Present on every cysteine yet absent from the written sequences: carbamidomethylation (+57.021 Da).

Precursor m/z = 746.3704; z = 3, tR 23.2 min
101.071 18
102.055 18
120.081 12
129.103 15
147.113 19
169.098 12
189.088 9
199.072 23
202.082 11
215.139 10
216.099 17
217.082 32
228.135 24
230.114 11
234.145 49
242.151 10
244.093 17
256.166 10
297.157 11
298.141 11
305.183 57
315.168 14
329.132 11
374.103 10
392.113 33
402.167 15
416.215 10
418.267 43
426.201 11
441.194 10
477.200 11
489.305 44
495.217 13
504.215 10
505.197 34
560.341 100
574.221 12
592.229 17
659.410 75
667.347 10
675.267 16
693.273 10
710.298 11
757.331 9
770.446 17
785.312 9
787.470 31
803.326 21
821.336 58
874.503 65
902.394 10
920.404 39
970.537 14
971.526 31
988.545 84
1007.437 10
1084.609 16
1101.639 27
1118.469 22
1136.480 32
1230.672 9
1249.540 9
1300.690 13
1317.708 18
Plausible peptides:
1. M(ox)N(deam)EISTQVSELNSQVAALASK, firm
Modified residues: oxidation on M1 and deamidation on N2; Molecular formula: C92H157N25O37S; Theoretical neutral mass: 2236.0893 Da; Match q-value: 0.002; Protein match: Major outer membrane lipoprotein Lpp (lpp, Q9KNA6); Taxon: Vibrio cholerae; Precursor neutral mass: 2236.089 Da; Residues the ladder does not order: M1-E3
Peak annotations: 147.113 y1; 234.145 y2; 305.183 y3; 418.267 y4; 489.305 y5; 560.341 y6; 659.410 y7; 787.470 y8; 874.503 y9; 988.545 y10; 1101.639 y11; 1230.672 y12; 1317.708 y13; 392.113 b3; 505.197 b4; 592.229 b5; 693.273 b6; 821.336 b7; 920.404 b8; 1007.437 b9; 1136.480 b10; 129.103 y1-H2O; 770.446 y8-NH3; 970.537 y10-H2O; 971.526 y10-NH3; 1084.609 y11-NH3; 199.072 b2-CH4SO; 374.103 b3-H2O; 574.221 b5-H2O; 675.267 b6-H2O; 803.326 b7-H2O; 902.394 b8-H2O; 1118.469 b10-H2O; 477.200 a4; 189.088 internal ST; 202.082 internal NS; 216.099 internal SQ; 217.082 internal SE; 228.135 internal QV; 230.114 internal TQ; 242.151 internal VAA; 256.166 internal AAL; 297.157 internal QVS-H2O; 315.168 internal QVS; 416.215 internal STQV; 101.071 imm(Q); 102.055 imm(E)

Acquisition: The origin of the sample is Vibrio cholerae O1 biovar El Tor str. N16961. The sample: strain: N16961; material: membrane fraction; fraction: gel band 10. Enzymatic digestion was performed using trypsin. The instrument in this experiment was Orbitrap Fusion Lumos.